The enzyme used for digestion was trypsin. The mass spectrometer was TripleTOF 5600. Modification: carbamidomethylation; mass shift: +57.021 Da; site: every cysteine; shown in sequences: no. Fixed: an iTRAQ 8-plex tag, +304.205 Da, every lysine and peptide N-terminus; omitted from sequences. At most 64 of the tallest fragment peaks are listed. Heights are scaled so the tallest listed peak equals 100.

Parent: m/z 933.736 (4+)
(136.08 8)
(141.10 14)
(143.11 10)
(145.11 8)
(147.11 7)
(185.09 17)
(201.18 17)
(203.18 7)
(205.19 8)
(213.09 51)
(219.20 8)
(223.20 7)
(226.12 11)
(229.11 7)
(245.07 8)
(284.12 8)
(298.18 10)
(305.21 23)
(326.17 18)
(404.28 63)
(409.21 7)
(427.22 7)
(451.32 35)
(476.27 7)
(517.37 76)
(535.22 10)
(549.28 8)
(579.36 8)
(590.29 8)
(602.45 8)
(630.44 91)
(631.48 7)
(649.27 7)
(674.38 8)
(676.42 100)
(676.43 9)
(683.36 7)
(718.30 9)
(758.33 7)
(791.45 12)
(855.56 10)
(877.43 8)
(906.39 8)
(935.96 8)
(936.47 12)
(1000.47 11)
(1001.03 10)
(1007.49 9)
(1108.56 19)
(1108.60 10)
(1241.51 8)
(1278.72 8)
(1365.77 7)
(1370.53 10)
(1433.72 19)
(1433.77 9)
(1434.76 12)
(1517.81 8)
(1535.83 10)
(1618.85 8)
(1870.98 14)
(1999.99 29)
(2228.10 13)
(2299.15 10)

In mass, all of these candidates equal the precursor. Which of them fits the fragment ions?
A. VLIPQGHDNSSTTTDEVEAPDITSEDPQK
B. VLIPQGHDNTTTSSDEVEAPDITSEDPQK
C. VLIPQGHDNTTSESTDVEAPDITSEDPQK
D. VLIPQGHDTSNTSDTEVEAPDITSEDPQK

A, which is VLIPQGHDNSSTTTDEVEAPDITSEDPQK.

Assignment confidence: 99%
Identified fragments:
630.44: b3
517.37: b2
404.28: b1
213.09: internal-PD
451.32: y1
1999.99: b16
305.21: cleaved tag
1433.72: y10
1108.56: y7
326.17: internal-PDI
185.09: internal-PD-CO
1870.98: b15
2228.10: b18
791.45: y4
1434.76: b11-H2O
936.47: b15^2+ iso1
226.12: internal-PQ
2299.15: b19
1535.83: b12-H2O
855.56: b5
676.43: y3
935.96: b15^2+
245.07: internal-DE
284.12: internal-APD
1278.72: b9
602.45: a3
674.38: b10-H2O^2+
1365.77: b10
683.36: b10^2+
427.22: internal-PDIT